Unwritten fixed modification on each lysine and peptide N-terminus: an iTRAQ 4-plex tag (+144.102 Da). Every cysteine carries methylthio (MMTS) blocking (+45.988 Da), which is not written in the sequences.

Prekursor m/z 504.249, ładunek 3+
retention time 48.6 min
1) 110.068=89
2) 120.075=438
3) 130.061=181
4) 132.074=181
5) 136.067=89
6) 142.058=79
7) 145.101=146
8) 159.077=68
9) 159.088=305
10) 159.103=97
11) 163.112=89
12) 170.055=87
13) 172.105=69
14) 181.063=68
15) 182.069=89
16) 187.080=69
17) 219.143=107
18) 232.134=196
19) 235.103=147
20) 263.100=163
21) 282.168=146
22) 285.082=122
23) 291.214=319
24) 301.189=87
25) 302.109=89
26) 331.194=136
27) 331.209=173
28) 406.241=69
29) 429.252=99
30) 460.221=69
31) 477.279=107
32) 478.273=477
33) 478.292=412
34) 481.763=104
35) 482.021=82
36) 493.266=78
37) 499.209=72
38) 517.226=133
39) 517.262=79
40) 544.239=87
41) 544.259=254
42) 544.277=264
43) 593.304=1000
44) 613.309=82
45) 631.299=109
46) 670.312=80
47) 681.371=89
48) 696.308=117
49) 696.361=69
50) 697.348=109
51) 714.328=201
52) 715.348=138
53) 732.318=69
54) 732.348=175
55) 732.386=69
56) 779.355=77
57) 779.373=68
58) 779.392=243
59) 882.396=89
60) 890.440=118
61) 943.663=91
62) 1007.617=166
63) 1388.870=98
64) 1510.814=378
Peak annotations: y3 +VGR at 331.209, y4 +F at 478.273, y5 +D at 593.304, y6 +W at 779.392, b1 +H at 282.168, b3 +FD at 544.259, b4 +S at 631.299, b5 +T at 732.348, b7^2+ +WD at 517.226, b5-H2O at 714.328
Best candidate: HFDSTWDFVGR
P(correct): 99%
Elemental formula: C67[13C]3H95N18[15N]O19 | Theoretical neutral mass: 1509.7123 Da | Matched intensity: 30% | Backbone bonds with an ion: 7 of 10 | Measured neutral mass: 1509.725 Da | Residues whose order the peaks leave open: F2-D3, V9-R11

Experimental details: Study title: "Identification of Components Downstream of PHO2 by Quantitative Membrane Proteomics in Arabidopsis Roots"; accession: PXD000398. Sampled organism(s): Arabidopsis thaliana. The study searched for proteins downstream of the ubiquitin-conjugating enzyme PHO2 in Arabidopsis roots. It used iTRAQ-labelled quantitative membrane proteomics, comparing wild type and the pho2 mutant under two phosphate growth conditions, with SCX-fractionated replicate sets. Recorded for this sample: material: root; fraction: SCX fraction 48. The protease here was trypsin. Data were collected on TripleTOF 5600.